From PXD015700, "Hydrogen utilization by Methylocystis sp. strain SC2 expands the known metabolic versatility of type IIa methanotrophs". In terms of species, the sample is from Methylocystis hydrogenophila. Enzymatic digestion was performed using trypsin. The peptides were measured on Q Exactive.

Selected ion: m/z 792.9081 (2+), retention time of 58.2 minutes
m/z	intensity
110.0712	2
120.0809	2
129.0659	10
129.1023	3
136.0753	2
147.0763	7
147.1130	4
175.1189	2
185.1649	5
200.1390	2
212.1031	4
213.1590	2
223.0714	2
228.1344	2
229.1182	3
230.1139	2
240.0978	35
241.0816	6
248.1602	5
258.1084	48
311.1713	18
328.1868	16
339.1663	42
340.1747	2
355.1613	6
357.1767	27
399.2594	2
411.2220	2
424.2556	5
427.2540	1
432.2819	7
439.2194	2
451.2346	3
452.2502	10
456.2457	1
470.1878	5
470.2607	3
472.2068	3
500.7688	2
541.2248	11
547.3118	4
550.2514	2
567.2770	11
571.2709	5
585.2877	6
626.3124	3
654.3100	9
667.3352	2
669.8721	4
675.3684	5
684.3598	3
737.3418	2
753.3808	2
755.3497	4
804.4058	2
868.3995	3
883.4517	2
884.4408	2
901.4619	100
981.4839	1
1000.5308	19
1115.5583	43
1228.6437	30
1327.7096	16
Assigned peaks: y1+ at 147.1130, y2+ at 248.1602, y4+ at 432.2819, y5+ at 547.3118, y6+ at 675.3684, y7+ at 804.4058, y8+ at 901.4619, y8++ at 451.2346, y9+ at 1000.5308, y9++ at 500.7688, y10+ at 1115.5583, y11+ at 1228.6437, y12+ at 1327.7096, b2+ at 258.1084, b3+ at 357.1767, b4+ at 470.2607, b5+ at 585.2877, b6+ at 684.3598, y1-H2O+ at 129.1023, y8-H2O+ at 883.4517, y8-NH3+ at 884.4408, b2-H2O+ at 240.0978, b2-NH3+ at 241.0816, b3-H2O+ at 339.1663, b4-H2O+ at 452.2502, b5-H2O+ at 567.2770, b6-NH3+ at 667.3352, a2+ at 230.1139, int VI-CO at 185.1649, int QV-CO at 200.1390, int VI at 213.1590, int QV at 228.1344, int ID at 229.1182, int VID at 328.1868, int PEQ at 355.1613, int VIDV at 427.2540, int QVID at 456.2457, int PEQD at 470.1878, int PEQDA at 541.2248, int PEQDAI at 654.3100
Proposed sequence: EQVIDVPEQDAITK
How sure: secure
Molecular formula: C68H113N17O26; Error: -1.7 ppm; Explained intensity: 85%; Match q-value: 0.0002; Observed mass: 1583.802 Da